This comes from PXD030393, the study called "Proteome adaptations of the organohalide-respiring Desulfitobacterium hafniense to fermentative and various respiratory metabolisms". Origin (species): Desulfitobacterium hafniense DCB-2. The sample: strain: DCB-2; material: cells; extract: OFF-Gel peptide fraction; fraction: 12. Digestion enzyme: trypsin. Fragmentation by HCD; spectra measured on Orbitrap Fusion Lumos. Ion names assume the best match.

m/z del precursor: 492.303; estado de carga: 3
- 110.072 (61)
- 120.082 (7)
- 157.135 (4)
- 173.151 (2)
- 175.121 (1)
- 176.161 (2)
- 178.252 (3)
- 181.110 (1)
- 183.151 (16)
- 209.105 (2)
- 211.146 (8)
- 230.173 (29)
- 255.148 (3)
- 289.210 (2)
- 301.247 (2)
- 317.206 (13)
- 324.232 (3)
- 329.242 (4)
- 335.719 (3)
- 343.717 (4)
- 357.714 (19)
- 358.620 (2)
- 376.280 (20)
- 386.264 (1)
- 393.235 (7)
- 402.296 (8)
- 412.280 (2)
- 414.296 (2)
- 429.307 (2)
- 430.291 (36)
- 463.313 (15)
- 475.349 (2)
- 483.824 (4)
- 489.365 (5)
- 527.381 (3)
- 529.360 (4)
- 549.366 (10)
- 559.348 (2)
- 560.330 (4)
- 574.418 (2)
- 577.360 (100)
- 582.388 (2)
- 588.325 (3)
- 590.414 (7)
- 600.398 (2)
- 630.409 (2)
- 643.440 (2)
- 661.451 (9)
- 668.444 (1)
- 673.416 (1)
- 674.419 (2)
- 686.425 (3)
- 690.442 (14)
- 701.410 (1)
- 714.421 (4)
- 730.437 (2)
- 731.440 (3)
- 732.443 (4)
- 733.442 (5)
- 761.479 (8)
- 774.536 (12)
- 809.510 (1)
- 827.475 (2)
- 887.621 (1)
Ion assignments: 110.072 (imm. H) | 120.082 (imm. F) | 181.110 (int(HA-28)) | 209.105 (int(HA)) | 230.173 (intact tag) | 289.210 (a_1) | 317.206 (b_1) | 357.714 (b_4^2) | 376.280 (y_1) | 393.235 (b_5^2) | 402.296 (a_2) | 412.280 (b_2-18) | 430.291 (b_2) | 463.313 (y_2) | 549.366 (a_3) | 559.348 (b_3-18) | 560.330 (y_3-17) | 577.360 (b_3) | 673.416 (y_4-17) | 686.425 (a_4) | 690.442 (y_4) | 714.421 (b_4) | 761.479 (y_5)
Top hit: (tmt)-SIFHALNSK(tmt) - 99%
Modified residues: a TMT 6/10/11-plex tag on the N-terminus and a TMT 6/10/11-plex tag on K9 | Formula: C62[13C]8H113N15[15N]2O17 | Share of listed intensity explained: 72% | Backbone bonds with an ion: 7 of 8 | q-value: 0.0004 | Taxon: Desulfitobacterium hafniense